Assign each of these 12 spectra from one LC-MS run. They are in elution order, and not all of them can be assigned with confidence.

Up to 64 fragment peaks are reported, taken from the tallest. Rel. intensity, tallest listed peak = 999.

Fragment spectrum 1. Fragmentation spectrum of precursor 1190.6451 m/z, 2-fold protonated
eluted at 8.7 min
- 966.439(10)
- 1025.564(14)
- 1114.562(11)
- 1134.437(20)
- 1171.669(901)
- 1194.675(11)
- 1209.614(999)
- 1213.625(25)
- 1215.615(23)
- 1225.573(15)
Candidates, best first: unidentified

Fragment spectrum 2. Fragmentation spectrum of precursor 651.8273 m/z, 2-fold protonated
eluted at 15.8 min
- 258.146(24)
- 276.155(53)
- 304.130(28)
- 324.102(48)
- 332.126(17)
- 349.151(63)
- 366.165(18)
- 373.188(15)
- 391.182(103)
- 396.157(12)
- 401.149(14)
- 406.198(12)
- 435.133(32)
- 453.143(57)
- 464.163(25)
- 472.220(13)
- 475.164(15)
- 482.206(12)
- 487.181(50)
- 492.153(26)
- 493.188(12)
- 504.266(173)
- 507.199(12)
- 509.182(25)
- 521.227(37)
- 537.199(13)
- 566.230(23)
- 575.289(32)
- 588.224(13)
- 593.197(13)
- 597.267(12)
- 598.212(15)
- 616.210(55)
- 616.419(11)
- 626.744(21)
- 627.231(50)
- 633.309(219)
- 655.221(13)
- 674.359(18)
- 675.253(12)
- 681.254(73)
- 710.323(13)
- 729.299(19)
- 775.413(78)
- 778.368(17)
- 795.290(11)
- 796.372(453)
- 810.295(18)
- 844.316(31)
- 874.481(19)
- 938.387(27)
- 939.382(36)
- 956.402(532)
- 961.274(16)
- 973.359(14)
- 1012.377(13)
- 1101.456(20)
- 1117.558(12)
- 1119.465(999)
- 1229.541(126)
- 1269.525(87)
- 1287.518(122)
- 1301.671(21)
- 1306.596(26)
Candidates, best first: {"GQDQVTVAMTPR": 0.75}
Peak assignments: 504.266 (y4+), 775.413 (y7+), 575.289 (y5+), 874.481 (y8+), 674.359 (y6+), 1117.558 (y10+)

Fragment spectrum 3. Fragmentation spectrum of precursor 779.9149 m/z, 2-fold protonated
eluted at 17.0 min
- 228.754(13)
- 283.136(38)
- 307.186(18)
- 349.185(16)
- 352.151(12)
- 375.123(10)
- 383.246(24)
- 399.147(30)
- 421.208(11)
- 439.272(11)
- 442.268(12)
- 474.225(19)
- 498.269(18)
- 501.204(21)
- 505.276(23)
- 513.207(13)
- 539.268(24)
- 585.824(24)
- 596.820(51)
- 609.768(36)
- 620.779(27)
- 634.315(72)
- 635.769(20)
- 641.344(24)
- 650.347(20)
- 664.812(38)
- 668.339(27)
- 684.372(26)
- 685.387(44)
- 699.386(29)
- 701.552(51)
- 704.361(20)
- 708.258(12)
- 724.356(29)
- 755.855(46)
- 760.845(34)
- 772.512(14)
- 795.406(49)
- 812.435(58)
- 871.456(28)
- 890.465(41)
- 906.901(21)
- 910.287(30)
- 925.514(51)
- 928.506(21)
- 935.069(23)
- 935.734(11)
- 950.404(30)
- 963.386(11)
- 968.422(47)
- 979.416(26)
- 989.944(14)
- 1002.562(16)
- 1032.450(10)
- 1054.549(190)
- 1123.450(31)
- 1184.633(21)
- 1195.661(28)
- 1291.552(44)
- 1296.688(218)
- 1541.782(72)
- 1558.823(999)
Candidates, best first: {"YVNKEIQNAVN[-17.0265]GVK": 0.15, "YVNKEIQN[-17.0265]AVNGVK": 0.15}
Too few site-determining ions to place the modification firmly.
Peak assignments (top candidate): 1558.823 (p+), 1296.688 (y12+), 1054.549 (y10+), 634.315 (b5+), 812.435 (y8+), 925.514 (y9+), 795.406 (y8-NH3+), 684.372 (y7+), 505.276 (b4+), 349.185 (a3+)

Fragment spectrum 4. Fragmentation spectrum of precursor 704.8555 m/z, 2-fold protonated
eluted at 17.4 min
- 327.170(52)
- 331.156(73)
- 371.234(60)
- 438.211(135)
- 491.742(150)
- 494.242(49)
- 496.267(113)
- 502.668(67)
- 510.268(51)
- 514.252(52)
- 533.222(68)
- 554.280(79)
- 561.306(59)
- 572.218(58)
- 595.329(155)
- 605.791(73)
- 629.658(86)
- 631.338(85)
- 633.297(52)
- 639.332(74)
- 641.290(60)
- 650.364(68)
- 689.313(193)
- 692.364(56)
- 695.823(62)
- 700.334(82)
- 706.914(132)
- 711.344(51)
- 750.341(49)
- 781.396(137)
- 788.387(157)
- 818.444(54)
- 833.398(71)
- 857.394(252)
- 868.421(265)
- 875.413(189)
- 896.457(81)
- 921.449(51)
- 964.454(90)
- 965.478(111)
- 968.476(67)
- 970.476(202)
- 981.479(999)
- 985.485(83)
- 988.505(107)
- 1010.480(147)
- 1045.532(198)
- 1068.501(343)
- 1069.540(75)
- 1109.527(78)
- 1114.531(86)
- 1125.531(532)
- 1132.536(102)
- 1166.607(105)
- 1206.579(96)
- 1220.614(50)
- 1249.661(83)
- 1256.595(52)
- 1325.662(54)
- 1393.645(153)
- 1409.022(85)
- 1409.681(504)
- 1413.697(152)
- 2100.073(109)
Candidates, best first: not identified

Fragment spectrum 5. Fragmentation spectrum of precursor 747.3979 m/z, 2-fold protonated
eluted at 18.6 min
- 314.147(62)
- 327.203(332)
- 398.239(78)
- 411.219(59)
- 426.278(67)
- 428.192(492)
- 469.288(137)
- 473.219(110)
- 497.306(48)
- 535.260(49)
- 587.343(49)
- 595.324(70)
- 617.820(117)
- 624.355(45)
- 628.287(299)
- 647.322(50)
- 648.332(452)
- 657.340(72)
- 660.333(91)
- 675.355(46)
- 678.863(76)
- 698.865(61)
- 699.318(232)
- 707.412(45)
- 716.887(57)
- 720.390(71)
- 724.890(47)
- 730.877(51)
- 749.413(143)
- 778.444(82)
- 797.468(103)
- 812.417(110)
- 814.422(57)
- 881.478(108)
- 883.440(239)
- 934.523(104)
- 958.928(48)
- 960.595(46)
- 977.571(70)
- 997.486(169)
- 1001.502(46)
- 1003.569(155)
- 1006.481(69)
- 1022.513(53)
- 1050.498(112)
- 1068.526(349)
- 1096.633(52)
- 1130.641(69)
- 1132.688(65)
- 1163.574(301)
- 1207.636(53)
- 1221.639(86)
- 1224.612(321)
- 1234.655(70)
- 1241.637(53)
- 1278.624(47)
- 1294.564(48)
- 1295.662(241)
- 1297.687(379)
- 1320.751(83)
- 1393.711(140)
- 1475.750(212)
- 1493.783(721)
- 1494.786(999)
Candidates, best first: {"VVAGVANALAHRYH[+15.9949]": 0.25, "VVAGVANALAH[+15.9949]RYH": 0.15}
Too few site-determining ions to place the modification firmly.
Peak assignments (top candidate): 1494.786 (p+ isotope), 1493.783 (p+), 648.332 (y12++), 1068.526 (y9+), 327.203 (b4+), 1224.612 (y11+), 628.287 (y4+), 1295.662 (y12+), 883.440 (y7+), 997.486 (y8+), 1003.569 (b11+), 812.417 (y6+), 778.444 (b9-NH3+), 426.278 (b5+), 497.306 (b6+), 1278.624 (y12-NH3+)

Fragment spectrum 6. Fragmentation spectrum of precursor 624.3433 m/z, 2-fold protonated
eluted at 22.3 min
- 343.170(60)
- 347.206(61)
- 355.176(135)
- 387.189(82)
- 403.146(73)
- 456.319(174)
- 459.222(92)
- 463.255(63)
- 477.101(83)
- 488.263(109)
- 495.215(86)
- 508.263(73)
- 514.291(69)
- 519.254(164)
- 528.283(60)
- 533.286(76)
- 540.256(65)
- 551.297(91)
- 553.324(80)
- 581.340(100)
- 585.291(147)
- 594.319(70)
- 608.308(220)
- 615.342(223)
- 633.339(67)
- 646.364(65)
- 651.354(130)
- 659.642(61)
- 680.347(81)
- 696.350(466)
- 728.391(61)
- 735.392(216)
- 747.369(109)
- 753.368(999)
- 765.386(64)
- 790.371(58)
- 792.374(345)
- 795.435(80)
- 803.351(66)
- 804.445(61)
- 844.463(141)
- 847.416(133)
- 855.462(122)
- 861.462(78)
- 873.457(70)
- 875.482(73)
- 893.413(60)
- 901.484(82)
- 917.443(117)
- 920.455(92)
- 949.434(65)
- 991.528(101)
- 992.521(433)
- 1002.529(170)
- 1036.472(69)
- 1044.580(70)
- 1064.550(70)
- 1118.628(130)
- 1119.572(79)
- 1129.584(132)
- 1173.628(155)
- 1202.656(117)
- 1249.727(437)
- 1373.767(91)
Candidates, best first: {"K[+57.0215]AFDIC[+57.0215]PLVK": 0.25, "KAFD[+57.0215]IC[+57.0215]PLVK": 0.05, "[+57.0215]-KAFDIC[+57.0215]PLVK": 0.05}
Too few site-determining ions to place the modification firmly.
Peak assignments (top candidate): 792.374 (b6+), 615.342 (p-H2O++), 456.319 (y4+), 519.254 (b4+), 844.463 (y7+), 991.528 (y8+), 551.297 (b9++)

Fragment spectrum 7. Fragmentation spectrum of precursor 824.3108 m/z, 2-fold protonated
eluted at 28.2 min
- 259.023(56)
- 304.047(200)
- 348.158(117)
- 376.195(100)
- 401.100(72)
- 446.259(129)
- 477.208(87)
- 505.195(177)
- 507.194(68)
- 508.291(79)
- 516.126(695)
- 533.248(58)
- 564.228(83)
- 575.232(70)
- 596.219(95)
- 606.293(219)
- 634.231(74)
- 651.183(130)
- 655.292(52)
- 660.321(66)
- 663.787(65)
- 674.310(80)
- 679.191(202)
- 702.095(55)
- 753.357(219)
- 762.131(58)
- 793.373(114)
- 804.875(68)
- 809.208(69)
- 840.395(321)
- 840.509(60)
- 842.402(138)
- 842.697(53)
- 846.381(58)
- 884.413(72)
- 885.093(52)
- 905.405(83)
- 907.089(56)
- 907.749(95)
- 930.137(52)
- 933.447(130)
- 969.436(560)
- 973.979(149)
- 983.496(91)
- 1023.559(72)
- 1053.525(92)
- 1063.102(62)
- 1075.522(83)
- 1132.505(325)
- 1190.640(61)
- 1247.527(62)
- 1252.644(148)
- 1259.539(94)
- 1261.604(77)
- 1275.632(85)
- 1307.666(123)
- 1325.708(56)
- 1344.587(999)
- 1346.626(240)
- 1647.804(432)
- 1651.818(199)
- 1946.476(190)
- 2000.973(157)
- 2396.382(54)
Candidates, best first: {"C[+39.9949]C[+57.0215]PDYESFC[+57.0215]AEVK": 0.90}
Theoretical neutral mass: 1646.6051 Da
Peak assignments: 1344.587 (y11+), 516.126 (b4+), 969.436 (y8+), 1132.505 (y9+), 840.395 (y7+), 753.357 (y6+), 606.293 (y5+), 679.191 (b5+), 304.047 (b2+), 505.195 (internal PDYE), 446.259 (y4+), 401.100 (b3+), 663.787 (y11-H2O++), 1247.527 (y10+)

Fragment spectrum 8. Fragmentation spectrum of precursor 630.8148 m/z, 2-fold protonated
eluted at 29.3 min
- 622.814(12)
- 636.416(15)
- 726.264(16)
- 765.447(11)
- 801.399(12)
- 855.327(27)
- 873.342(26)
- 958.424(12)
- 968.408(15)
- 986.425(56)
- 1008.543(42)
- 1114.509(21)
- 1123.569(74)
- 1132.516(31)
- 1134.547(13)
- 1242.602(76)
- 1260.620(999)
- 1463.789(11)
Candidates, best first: {"HDNEETFLKK": 0.99}
Theoretical neutral mass: 1259.6146 Da
Peak assignments: 1260.620 (p+), 1123.569 (y9+), 986.425 (b8+), 1008.543 (y8+), 855.327 (b7-H2O+), 873.342 (b7+), 1114.509 (b9+), 726.264 (b6+), 636.416 (y5+), 968.408 (b8-H2O+), 765.447 (y6+)

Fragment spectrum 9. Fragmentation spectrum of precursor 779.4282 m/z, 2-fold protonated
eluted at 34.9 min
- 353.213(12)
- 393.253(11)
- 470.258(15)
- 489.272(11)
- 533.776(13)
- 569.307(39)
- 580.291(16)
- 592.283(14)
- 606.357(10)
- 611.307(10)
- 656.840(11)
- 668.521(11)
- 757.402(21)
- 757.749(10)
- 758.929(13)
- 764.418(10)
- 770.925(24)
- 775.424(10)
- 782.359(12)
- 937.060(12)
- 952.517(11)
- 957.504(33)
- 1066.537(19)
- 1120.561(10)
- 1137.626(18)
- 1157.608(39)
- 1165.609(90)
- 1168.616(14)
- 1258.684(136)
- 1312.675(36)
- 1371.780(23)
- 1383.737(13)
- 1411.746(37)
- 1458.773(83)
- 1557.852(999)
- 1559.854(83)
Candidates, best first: {"VSITSITVENVFVK, carrying a sodium ion in place of a proton (+21.982 Da) at an undetermined site": 0.90}
Peak assignments: 1557.852 (p+), 1258.684 (y11+), 1165.609 (b11+), 1458.773 (y13+), 1157.608 (y10+), 1411.746 (b13+), 1312.675 (b12+), 957.504 (y8+), 770.925 (p-NH3++), 1066.537 (b10+), 470.258 (b5-H2O+), 393.253 (y3+), 606.357 (y5+)

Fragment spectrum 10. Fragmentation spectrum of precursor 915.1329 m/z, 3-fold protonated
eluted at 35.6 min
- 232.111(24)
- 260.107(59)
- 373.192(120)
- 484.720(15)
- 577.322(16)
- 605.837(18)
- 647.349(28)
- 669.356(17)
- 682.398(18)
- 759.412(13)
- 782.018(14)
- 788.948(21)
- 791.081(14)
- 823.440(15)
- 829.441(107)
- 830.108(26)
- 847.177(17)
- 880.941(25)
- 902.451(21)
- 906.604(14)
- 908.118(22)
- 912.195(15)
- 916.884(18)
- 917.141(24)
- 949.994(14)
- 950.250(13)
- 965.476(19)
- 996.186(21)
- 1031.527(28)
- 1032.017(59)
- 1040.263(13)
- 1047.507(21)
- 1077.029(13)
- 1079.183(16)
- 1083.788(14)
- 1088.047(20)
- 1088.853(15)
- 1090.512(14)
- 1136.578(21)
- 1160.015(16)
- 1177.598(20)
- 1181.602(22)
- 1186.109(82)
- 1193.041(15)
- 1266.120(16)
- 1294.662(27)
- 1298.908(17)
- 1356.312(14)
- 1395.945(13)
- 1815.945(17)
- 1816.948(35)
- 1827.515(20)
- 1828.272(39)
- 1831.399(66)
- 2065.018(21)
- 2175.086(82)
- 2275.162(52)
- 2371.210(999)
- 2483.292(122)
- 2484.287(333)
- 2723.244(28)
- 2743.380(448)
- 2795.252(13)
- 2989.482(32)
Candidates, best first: {"C[+57.0215]VLPVLMDGIQSHPQKPFYTVGEK": 0.90}
Theoretical neutral mass: 2742.3873 Da
Peak assignments: 2371.210 (y21+), 2484.287 (y22+), 373.192 (b3+), 2175.086 (y19+), 1186.109 (y21++), 260.107 (b2+), 1816.948 (y16+ isotope), 647.349 (y11++), 1031.527 (y18++), 232.111 (a2+), 902.451 (b16++), 1088.047 (y19++), 1177.598 (y21-NH3++), 682.398 (b6+), 1815.945 (y16+), 791.081 (y21+++)

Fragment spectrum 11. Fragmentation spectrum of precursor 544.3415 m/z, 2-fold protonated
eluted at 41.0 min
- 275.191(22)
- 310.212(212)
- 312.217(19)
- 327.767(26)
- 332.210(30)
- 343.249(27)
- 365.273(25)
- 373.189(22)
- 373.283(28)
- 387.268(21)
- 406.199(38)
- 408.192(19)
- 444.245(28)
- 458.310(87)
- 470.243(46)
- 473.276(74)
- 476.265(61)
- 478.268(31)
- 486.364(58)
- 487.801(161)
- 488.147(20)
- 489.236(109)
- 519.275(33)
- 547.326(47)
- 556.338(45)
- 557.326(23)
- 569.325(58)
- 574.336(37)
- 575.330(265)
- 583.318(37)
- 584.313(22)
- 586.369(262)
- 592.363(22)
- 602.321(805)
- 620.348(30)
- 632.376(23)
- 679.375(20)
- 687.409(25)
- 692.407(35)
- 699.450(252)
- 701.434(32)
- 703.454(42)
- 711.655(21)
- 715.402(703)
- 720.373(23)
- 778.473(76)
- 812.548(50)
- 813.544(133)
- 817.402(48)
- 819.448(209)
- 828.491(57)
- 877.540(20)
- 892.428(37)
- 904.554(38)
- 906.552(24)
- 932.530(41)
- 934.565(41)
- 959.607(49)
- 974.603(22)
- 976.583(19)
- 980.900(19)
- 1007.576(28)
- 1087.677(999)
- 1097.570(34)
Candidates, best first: unassigned

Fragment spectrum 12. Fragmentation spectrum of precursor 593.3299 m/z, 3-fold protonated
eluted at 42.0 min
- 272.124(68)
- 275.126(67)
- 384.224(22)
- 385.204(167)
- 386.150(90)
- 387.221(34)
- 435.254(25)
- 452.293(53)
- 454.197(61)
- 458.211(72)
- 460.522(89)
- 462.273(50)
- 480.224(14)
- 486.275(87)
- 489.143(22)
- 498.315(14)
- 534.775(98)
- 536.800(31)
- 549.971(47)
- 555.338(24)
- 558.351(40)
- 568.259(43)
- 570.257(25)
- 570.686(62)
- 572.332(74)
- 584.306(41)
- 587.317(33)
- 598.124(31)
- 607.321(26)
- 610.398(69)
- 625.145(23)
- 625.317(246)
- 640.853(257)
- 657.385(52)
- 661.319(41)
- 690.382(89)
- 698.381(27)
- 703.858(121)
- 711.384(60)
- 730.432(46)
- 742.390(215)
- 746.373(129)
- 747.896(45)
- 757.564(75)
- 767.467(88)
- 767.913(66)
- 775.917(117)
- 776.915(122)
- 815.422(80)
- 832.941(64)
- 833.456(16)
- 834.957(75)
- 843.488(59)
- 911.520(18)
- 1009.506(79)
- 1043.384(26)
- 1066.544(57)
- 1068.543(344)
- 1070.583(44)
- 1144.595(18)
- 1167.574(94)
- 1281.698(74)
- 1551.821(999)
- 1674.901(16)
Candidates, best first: {"LLGN[+0.9840]VLVC[+57.0215]VLAHHFGK": 0.95}
Theoretical neutral mass: 1776.9709 Da
Peak assignments: 1551.821 (y14+), 1068.543 (y9+), 640.853 (y11++), 625.317 (y5+), 385.204 (internal LGN[+0.9840]V), 534.775 (y9++), 690.382 (y12++), 272.124 (internal GN[+0.9840]V), 275.126 (internal HH), 832.941 (y15++), 747.896 (y13++), 584.306 (y10++), 587.317 (p-H2O+++)

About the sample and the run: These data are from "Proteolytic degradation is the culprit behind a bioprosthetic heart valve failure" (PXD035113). The sample comes from Homo sapiens. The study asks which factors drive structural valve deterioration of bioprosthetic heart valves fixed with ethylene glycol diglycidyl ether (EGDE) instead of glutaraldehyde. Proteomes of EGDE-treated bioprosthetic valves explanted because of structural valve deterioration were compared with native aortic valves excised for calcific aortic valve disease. Digestion enzyme: trypsin. Mass spectrometer: maXis.